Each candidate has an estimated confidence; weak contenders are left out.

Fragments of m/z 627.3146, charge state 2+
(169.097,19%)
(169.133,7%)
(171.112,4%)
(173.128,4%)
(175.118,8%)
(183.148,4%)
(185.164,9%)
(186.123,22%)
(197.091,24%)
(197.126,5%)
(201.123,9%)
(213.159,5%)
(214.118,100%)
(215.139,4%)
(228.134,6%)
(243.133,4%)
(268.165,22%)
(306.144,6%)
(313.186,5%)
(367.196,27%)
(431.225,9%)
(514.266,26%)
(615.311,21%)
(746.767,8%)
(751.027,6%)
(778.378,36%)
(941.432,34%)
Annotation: 186.123: a(2)+; 197.091: b(2)-NH3+; 214.118: b(2)+; 306.144: internal TFG; 313.186: b(3)+; 367.196: y(3)+; 514.266: y(4)+; 615.311: y(5)+; 778.378: y(6)+; 941.432: y(7)+
Peptide call: VNVYYTFGYK (99%)
PTMs: none; Monoisotopic mass: 1252.6128 Da; Error: +1.5 ppm; Share of listed intensity explained: 70%; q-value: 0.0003; Measured neutral mass: 1252.615 Da

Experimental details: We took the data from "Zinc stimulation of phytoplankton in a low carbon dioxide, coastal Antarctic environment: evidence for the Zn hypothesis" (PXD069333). Proteins were cut into peptides with trypsin. What were the spectra measured on? Orbitrap Fusion.